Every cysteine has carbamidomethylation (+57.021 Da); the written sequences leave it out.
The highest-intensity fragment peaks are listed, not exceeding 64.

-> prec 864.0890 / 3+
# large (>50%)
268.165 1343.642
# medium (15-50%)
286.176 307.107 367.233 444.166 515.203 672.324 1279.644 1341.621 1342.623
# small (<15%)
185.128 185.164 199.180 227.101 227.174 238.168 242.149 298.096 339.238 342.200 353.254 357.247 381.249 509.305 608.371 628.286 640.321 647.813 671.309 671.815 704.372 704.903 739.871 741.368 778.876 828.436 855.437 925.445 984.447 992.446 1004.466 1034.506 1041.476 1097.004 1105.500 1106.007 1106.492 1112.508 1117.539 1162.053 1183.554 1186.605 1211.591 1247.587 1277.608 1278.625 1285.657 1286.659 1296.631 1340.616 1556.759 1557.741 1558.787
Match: PAVLQVECHPYLAQNELIAHCQ (99%)
Error: -0.6 ppm
Matched intensity: 50%
Protein's organism: Homo sapiens
What each peak is: 307.107 is y2 | 444.166 is y3 | 515.203 is y4 | 628.286 is y5 | 741.368 is y6 | 984.447 is y8 | 1112.508 is y9 | 1183.554 is y10 | 1296.631 is y11 | 1556.759 is y13 | 778.876 is y13^2 | 1041.476 is y17^2 | 1105.500 is y18^2 | 1162.053 is y19^2 | 1211.591 is y20^2 | 268.165 is b3 | 381.249 is b4 | 509.305 is b5 | 608.371 is b6 | 1034.506 is b9 | 647.813 is b11^2 | 739.871 is b13^2 | 925.445 is b16^2 | 1278.625 is y11-H2O | 1097.004 is y18-NH3^2 | 1277.608 is b11-NH3 | 353.254 is a4 | 185.128 is int LA | 199.180 is int LI-CO | 227.174 is int LI | 242.149 is int LQ | 298.096 is int CH | 1106.007 is y18^2 iso1

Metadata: This one is from Homo sapiens. Recorded for this sample: strain: HCA2-hTert; material: primary fibroblasts; genotype: ATG5 knockout; treatment: heavy SILAC labeling (13C6 Arg, 13C6 Lys); time: 4 days of labeling; medium: SILAC MEM with 15% dialyzed FBS; setting: confluent quiescent culture; fraction: 5. Fragment ions were generated by HCD.